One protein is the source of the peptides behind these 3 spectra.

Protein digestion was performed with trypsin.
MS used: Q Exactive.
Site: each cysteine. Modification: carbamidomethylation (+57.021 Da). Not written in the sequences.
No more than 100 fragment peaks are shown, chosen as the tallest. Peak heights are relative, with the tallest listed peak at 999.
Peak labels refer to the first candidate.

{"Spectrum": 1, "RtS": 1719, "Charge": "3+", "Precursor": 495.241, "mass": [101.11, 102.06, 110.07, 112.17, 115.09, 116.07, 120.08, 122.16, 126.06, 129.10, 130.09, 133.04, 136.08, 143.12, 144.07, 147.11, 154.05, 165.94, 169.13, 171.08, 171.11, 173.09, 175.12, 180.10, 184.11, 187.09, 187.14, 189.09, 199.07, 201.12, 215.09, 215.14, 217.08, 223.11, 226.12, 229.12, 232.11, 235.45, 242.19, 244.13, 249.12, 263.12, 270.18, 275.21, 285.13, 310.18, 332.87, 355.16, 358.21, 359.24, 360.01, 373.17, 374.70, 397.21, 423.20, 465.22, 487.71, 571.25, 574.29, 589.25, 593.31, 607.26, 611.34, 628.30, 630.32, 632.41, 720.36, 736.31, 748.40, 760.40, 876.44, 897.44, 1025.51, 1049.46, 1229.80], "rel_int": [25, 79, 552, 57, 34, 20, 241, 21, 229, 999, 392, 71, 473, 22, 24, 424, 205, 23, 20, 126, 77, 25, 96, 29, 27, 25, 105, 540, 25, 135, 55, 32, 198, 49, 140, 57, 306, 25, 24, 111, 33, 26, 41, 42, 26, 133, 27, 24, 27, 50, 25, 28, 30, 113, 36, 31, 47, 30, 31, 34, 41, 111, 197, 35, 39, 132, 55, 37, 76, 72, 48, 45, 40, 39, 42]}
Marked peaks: 129.10 [y1-H2O]; 110.07 [imm(H)]; 189.09 [a2]; 136.08 [imm(Y)]; 147.11 [y1]; 130.09 [y1-NH3]; 120.08 [imm(F)]; 217.08 [b2]; 611.34 [y5]; 201.12 [int. LS]; 310.18 [y2]; 397.21 [y3]; 244.13 [int. DK]; 187.14 [int. TL-CO]; 102.06 [imm(E)]; 748.40 [y6]; 487.71 [b8++]; 736.31 [b6]; 589.25 [b5]; 215.14 [int. TL]; 374.70 [y6++]; 373.17 [int. EDK]; 285.13 [int. FH]; 101.11 [imm(K)]; 199.07 [b2-H2O]
Sequence: SEDKEFHTLSYK
Probability correct: 99%

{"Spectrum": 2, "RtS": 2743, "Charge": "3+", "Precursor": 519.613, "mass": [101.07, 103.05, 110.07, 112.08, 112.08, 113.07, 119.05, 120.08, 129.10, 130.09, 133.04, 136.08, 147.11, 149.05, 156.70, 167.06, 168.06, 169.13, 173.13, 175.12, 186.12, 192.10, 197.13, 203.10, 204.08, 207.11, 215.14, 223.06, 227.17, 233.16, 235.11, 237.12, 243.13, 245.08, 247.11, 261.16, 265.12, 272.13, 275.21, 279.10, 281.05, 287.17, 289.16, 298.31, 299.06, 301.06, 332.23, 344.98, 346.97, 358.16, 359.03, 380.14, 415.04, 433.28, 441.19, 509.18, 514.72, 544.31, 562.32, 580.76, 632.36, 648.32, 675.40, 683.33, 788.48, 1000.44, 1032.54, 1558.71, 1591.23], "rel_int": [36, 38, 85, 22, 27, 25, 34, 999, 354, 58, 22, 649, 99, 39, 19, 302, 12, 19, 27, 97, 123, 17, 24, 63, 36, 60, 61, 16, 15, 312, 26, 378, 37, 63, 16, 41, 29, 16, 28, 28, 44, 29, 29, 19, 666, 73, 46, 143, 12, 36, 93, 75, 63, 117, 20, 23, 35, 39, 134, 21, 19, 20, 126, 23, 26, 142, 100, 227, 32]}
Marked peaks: 120.08 [imm(F)]; 136.08 [imm(Y)]; 237.12 [int. TY-CO]; 129.10 [y1-H2O]; 233.16 [a2]; 562.32 [y5]; 675.40 [y6]; 186.12 [int. GK]; 433.28 [y4]; 1032.54 [y9]; 147.11 [y1]; 380.14 [int. TYD]; 245.08 [int. DE]; 215.14 [int. LT]; 130.09 [y1-NH3]; 332.23 [y3]; 261.16 [b2]; 544.31 [y5-H2O]; 243.13 [int. EI]; 358.16 [int. DEI]; 265.12 [int. TY]; 287.17 [int. TGK]; 279.10 [int. YD]; 275.21 [y2]; 788.48 [y7]; 197.13 [int. LT-H2O]; 509.18 [int. TYDE]; 227.17 [int. II]
Sequence: FLTYDEIIETGKK
Probability correct: 99%

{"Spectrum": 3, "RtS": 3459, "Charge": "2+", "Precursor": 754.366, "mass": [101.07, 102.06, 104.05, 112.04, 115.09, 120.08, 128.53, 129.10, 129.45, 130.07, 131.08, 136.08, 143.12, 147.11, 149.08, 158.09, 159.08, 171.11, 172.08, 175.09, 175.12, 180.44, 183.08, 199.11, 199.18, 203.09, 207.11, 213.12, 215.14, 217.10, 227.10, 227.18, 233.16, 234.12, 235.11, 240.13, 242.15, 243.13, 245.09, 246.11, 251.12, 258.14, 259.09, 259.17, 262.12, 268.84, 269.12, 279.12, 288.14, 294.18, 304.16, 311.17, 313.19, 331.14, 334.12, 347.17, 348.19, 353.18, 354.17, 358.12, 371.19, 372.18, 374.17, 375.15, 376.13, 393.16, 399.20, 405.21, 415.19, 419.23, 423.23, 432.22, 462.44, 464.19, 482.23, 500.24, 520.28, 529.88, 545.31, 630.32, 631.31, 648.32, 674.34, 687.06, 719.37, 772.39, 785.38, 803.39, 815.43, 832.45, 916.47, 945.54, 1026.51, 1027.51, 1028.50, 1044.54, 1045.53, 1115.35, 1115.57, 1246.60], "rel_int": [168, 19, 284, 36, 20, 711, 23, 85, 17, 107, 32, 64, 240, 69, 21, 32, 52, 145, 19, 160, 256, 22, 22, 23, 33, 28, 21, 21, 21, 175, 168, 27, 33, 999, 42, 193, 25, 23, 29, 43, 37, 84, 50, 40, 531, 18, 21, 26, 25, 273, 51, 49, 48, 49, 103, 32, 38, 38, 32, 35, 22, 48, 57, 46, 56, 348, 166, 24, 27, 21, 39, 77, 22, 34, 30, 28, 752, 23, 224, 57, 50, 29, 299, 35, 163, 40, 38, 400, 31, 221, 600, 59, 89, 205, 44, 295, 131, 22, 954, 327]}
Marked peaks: 234.12 [a2]; 1115.57 [y9]; 120.08 [imm(F)]; 916.47 [y7]; 262.12 [b2]; 803.39 [y6]; 393.16 [b3]; 1246.60 [y10]; 674.34 [y5]; 1044.54 [y8]; 104.05 [imm(M)]; 175.12 [y1]; 545.31 [y4]; 1027.51 [y8-NH3]; 101.07 [imm(Q)]; 1026.51 [y8-H2O]; 432.22 [y3]; 376.13 [b3-NH3]; 304.16 [y2]; 259.09 [int. EE]; 331.14 [int. MAQ]; 372.18 [int. LEE]; 313.19 [int. AQL]; 375.15 [b3-H2O]; 785.38 [y6-H2O]; 251.12 [int. FM-CO]; 464.19 [b4]; 354.17 [int. LEE-H2O]; 158.09 [y1-NH3]; 245.09 [b2-NH3]; 203.09 [int. MA]; 500.24 [int. QLEE]; 415.19 [y3-NH3]; 279.12 [int. FM]; 242.15 [int. QL]; 243.13 [int. LE]; 215.14 [int. LE-CO]; 102.06 [imm(E)]
Sequence: NFMAQLEELQER
Probability correct: 99%
Likely interfering peptide: GLSASFIIAQPEFK, 2+, precursor 754.41. Ions: 147.11 [y1]; 171.11 [b2]; 258.14 [b3]; 294.18 [y2]; 423.23 [y3]; 520.28 [y4]; 719.37 [y6]; 945.54 [y8]

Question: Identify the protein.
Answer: AMP-binding protein (TPE_0470, S6A2U2, Treponema pedis).

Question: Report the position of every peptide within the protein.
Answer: SEDKEFHTLSYK (29-40), FLTYDEIIETGKK (160-172), NFMAQLEELQER (215-226).

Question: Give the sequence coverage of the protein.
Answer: A total of 37 of 641 residues (6%).